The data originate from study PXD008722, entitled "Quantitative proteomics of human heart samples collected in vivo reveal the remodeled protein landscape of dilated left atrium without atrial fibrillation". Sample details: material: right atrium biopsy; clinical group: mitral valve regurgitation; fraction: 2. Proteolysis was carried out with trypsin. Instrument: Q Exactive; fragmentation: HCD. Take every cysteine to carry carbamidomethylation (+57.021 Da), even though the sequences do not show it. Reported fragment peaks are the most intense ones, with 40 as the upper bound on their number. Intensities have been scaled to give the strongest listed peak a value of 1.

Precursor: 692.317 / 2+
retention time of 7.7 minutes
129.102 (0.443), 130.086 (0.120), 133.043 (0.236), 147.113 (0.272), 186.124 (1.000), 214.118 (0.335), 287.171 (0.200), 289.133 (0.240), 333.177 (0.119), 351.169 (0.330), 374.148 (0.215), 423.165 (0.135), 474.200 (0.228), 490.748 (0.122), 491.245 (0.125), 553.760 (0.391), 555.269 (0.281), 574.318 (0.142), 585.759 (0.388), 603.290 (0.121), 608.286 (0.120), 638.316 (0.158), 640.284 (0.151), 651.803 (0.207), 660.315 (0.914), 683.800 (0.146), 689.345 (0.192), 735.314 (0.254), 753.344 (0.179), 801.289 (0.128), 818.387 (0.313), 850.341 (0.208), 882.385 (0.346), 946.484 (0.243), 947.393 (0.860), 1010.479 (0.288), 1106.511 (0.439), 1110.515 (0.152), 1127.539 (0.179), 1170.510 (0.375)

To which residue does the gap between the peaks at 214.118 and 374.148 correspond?
They sit 160.030 apart, and that matches cysteine (C) with carbamidomethylation (residue mass 160.031).

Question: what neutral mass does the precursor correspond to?
Neutral mass: 1382.619 Da; formula: (m/z − 1.00728) × 2.

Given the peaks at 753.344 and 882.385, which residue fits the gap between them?
Spacing 129.041 -> glutamate (E), residue mass 129.043.

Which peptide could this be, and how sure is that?
NVCKEN(+0.98)STVGM(+15.99)K
Match probability: 98%

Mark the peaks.
129.102: y1-H2O
130.086: y1-NH3
133.043: Imm-C(cam)
147.113: y1
186.124: a2
214.118: b2
287.171: y3-CH4SO
351.169: y3
374.148: b3
553.760: y10-CH4SO++
574.318: y6-CH4SO
585.759: y10++
638.316: y6
660.315: prec-CH4SO++
683.800: prec-NH3++
689.345: y7-CH4SO
753.344: y7
818.387: y8-CH4SO
882.385: y8
946.484: y9-CH4SO
1010.479: y9
1106.511: y10-CH4SO
1170.510: y10

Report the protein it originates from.
Inactive ADP-ribosyltransferase ARH2 (ADPRHL1, Q8NDY3), residues 21 to 32.

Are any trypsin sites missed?
After K4; 1 in total.

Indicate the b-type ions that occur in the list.
b2 and b3.

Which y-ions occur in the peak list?
y1, y3, y6, y7, y8, y9 and y10.